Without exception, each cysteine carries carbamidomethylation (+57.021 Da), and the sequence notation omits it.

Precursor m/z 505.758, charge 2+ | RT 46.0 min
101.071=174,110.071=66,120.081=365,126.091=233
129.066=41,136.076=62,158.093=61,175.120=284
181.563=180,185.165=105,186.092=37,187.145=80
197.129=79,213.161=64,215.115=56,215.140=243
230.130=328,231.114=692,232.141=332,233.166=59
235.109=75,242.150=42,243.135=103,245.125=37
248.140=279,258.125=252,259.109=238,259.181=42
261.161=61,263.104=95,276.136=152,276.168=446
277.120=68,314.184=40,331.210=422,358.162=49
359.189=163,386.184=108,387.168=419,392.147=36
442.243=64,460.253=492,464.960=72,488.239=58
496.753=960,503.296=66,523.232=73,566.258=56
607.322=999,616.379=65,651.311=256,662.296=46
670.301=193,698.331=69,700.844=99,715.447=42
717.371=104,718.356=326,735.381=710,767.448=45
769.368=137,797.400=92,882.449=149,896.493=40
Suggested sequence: QFQFEVGR
Reliability: secure, 99%
PTMs: none
Chemical formula: C46H67N13O13
Theoretical neutral mass: 1009.4981 Da
Share of listed intensity explained: 61%
Cleavages seen: 7 of 7
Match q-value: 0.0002
From protein: CTP synthase 2 (URA8, P38627)
Location: 165-172
Organism: Saccharomyces cerevisiae
Observed mass: 1009.501 Da
Order not shown by the fragments: none
Fragment annotation: 101.071 is a(1), 120.081 is immonium F, 158.093 is y(1)-NH3, 175.120 is y(1), 215.115 is y(2)-NH3, 232.141 is y(2), 248.140 is a(2), 258.125 is b(2)-H2O, 259.109 is b(2)-NH3, 276.136 is b(2), 277.120 is int. FE, 314.184 is y(3)-NH3, 331.210 is y(3), 359.189 is y(6)-H2O 2+, 386.184 is b(3)-H2O, 387.168 is b(3)-NH3, 442.243 is y(4)-H2O, 460.253 is y(4), 496.753 is p-H2O 2+, 607.322 is y(5), 662.296 is b(5)-H2O, 717.371 is y(6)-H2O, 718.356 is y(6)-NH3, 735.381 is y(6), 882.449 is y(7)

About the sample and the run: Taxon: Saccharomyces cerevisiae. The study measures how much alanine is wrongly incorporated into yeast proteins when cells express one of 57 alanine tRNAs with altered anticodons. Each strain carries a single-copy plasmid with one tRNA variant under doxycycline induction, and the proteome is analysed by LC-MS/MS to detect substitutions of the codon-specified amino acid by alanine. The sample: material: cells; medium: medium lacking leucine and uracil. Cleavage enzyme: trypsin. These are HCD spectra acquired on Orbitrap Eclipse.